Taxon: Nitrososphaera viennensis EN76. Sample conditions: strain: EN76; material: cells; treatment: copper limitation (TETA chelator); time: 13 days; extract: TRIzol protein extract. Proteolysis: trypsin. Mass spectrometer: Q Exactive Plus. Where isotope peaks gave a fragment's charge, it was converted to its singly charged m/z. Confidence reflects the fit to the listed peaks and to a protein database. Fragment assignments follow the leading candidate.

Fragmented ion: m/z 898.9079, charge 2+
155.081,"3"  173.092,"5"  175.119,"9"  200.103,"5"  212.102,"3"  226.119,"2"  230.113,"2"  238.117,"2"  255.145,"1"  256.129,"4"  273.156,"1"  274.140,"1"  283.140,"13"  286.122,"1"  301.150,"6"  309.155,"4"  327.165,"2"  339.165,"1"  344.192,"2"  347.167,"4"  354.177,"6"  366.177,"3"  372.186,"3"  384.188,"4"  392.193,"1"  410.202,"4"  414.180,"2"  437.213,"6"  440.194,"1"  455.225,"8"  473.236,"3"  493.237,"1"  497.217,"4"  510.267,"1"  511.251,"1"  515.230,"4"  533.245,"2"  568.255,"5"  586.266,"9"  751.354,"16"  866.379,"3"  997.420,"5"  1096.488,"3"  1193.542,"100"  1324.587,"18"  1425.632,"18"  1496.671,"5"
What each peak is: {"int AT-H2O": 155.081, "int AT": 173.092, "y(1)": 175.119, "b(3)": 200.103, "int GAT-H2O": 212.102, "int GAT": 230.113, "int TAT-H2O": 256.129, "a(4)": 273.156, "int TAT": 274.140, "b(4)-H2O": 283.140, "b(4)": 301.150, "a(5)": 344.192, "y(3)": 347.167, "b(5)-H2O": 354.177, "b(5)": 372.186, "b(6)-H2O": 455.225, "b(6)": 473.236, "y(4)": 533.245, "b(7)-H2O": 586.266, "y(6)": 751.354, "y(7)": 866.379, "y(8)": 997.420, "y(9)": 1096.488, "y(10)": 1193.542, "y(11)": 1324.587, "y(12)": 1425.632, "y(13)": 1496.671}
Possible identities:
1) AGATATMPVMDAFWGDR, probability 99%
Calculated mass: 1795.8022 Da | Precursor error: -0.5 ppm | Matched intensity: 84% | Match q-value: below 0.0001 | Organism: Nitrososphaera viennensis | Precursor neutral mass: 1795.801 Da | Order not fixed by the main ion series: A1-A3, A12-F13, G15-D16